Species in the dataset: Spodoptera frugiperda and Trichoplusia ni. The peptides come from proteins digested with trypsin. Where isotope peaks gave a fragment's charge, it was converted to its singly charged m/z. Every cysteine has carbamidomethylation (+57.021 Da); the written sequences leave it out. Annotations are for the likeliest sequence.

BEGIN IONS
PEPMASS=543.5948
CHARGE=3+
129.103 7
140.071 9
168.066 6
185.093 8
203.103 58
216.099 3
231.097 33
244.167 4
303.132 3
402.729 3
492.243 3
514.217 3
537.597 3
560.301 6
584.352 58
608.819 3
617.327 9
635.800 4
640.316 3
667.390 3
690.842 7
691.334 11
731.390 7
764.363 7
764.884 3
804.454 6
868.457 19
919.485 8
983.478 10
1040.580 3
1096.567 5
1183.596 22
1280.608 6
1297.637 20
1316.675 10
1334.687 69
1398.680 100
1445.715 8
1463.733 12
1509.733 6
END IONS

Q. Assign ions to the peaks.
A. 244.167 [y(2) +PK], 584.352 [y(5) +PSR], 731.390 [y(6) +M(ox)], 868.457 [y(7) +H], 983.478 [y(8) +D], 492.243 [y(8) 2+], 1096.567 [y(9) +I], 1183.596 [y(10) +S], 1297.637 [y(11) +N], 1398.680 [y(12) +T], 764.363 [y(13) 2+ +E], 231.097 [b(2) +TE], 129.103 [y(1)-H2O], 667.390 [y(6)-CH4SO], 804.454 [y(7)-CH4SO], 1280.608 [y(11)-NH3], 640.316 [y(11)-H2O 2+], 1334.687 [y(12)-CH4SO], 690.842 [y(12)-H2O 2+], 691.334 [y(12)-NH3 2+], 1463.733 [y(13)-CH4SO], 1509.733 [y(13)-H2O], 514.217 [b(9)-H2O 2+], 203.103 [a(2)], 537.597 [parent-H2O 3+], 185.093 [internal PS], 216.099 [internal TN], 303.132 [internal TNS]

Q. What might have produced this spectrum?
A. TETNSIDHM(ox)PSRPK
Chance of being right: 99%

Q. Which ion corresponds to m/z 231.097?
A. Assignment for m/z 231.097: b(2), i.e. the first 2 residues (TE), charge 1+.